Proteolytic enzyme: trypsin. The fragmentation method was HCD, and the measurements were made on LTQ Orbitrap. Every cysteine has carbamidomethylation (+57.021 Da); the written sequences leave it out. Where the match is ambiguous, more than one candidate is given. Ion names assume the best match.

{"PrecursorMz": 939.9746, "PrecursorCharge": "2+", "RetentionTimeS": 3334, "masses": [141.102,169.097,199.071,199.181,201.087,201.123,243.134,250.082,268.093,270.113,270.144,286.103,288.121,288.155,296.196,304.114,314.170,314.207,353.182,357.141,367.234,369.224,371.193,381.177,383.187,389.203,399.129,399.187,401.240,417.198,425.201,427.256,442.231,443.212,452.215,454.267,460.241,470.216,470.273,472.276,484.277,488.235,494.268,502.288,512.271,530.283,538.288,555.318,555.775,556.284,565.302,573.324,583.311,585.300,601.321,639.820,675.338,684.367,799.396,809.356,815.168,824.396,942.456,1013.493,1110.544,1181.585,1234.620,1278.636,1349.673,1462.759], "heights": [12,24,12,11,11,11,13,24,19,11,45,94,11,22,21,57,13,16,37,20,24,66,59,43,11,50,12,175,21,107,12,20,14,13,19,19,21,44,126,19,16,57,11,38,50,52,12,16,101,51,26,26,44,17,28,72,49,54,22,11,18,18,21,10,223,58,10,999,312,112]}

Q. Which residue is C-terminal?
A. R (arginine).

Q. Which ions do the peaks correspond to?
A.
| m/z | ion |
|---|---|
| 369.22 | y3 |
| 470.27 | y4 |
| 585.30 | y5 |
| 684.37 | y6 |
| 799.40 | y7 |
| 942.46 | y8 |
| 1013.49 | y9 |
| 1110.54 | y10 |
| 555.78 | y10(2+) |
| 1181.59 | y11 |
| 1278.64 | y12 |
| 639.82 | y12(2+) |
| 1349.67 | y13 |
| 675.34 | y13(2+) |
| 1462.76 | y14 |
| 304.11 | b3 |
| 417.20 | b4 |
| 530.28 | b5 |
| 601.32 | b6 |
| 199.07 | b2-H2O |
| 286.10 | b3-H2O |
| 399.19 | b4-H2O |
| 512.27 | b5-H2O |
| 583.31 | b6-H2O |
| 389.20 | a4 |
| 502.29 | a5 |
| 573.32 | a6 |
| 141.10 | internal AP-CO |
| 169.10 | internal AP |
| 201.12 | internal SI |
| 270.14 | internal SSI-H2O |
| 288.16 | internal SSI |
| 296.20 | internal SII-H2O |
| 314.21 | internal SII |
| 401.24 | internal SSII |

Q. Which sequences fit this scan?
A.
  ESSIIAPAPAE[+14.0157]DVDTPPR [0.90]

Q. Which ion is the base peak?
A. The peak at m/z 1278.636 is y12: the last 12 residues (PAPAEDVDTPPR), charge 1+.

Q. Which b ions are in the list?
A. b3, b4, b5 and b6.

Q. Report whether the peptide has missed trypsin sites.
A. No, none.

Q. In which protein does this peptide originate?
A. Histone-lysine N-methyltransferase EZH2 (EZH2, Q15910), residues 473 to 490.